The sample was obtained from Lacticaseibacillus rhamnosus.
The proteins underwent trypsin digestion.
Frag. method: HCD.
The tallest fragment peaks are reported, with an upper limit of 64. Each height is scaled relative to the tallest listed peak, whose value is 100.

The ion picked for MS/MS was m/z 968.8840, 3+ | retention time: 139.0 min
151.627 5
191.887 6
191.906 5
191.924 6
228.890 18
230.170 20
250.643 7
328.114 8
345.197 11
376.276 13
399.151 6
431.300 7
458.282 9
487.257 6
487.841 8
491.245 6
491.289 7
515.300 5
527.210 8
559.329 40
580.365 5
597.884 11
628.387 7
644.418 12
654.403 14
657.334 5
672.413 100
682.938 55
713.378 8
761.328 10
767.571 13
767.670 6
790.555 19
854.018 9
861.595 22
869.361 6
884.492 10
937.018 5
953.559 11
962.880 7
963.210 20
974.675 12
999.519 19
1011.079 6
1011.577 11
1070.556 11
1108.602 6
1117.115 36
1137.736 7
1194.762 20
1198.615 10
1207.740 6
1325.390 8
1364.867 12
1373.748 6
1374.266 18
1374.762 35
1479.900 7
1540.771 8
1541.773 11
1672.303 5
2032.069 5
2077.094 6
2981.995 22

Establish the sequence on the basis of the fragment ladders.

The neutral mass calculated from the precursor m/z 968.8840 and charge 3+ is 2903.630 Da.

y series, read from the C-terminus, starting from water plus a proton (19.018):
y1 376.276: +357.258 = K(+229.16)
y3 790.555: +414.279 = a gap that could be G + K(+229.16)
y4 861.595: +71.040 = A
y5 974.675: +113.080 = L/I
y6 1137.736: +163.061 = Y
y7 1194.762: +57.026 = G
y9 1364.867: +170.105 = a gap that could be A + V, or G + L/I
y10 1479.900: +115.033 = D
Subtract the last y ion from the whole peptide (MH+): 1424.74 = a gap that this step does not resolve

With a proton (1.007) as the starting point, the b ladder from the N-terminus reads:
b1 345.197: +344.190 = D with the terminal +229.16
b2 458.282: +113.085 = L/I
b3 559.329: +101.047 = T
b4 672.413: +113.084 = L/I
b6 884.492: +212.079 = a gap that could be D + P
b7 999.519: +115.027 = D
b8 1070.556: +71.037 = A
b9 1198.615: +128.059 = Q
b? 1540.771: +342.156 = a gap that this step does not resolve

b 1198.615 plus y 1479.900 differs from the neutral mass plus two protons by 227.13 = a gap that could be A + R, or L/I + N, or Q + V

Result: [TMT6plex]-DLTL[212.079 Da]DAQ[227.13 Da]D[170.105 Da]GYLA[414.279 Da]K[TMT6plex], incomplete where a mass is shown. L = Leu or Ile.

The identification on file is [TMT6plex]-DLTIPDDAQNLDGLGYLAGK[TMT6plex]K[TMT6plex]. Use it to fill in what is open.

212.079: PD, 212.080 by calculation
227.13: NL, 227.127 by calculation
170.105: GL, 170.106 by calculation
414.279: GK[TMT6plex], 414.279 by calculation
Whole peptide: calculated 2903.621 Da, measured 2903.630.

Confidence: 0.99
Fragment matches: y1 at 376.28; y3 at 790.56; y4 at 861.60; y4++ at 431.30; y5 at 974.68; y5++ at 487.84; y6 at 1137.74; y7 at 1194.76; y7++ at 597.88; y9 at 1364.87; y9++ at 682.94; y10 at 1479.90; y12++ at 854.02; y14++ at 953.56; y15++ at 1011.08; y17++ at 1117.12; b1 at 345.20; b2 at 458.28; b3 at 559.33; b4 at 672.41; b6 at 884.49; b7 at 999.52; b8 at 1070.56; b9 at 1198.62; b12 at 1540.77; y17-NH3++ at 1108.60; b4-H2O at 654.40; a4 at 644.42; precursor-H2O+++ at 962.88; precursor-NH3+++ at 963.21; int PDD at 328.11; int PDDA at 399.15; int PDDAQ at 527.21; intact tag at 230.17; y15++ M+1 at 1011.58; b12 M+1 at 1541.77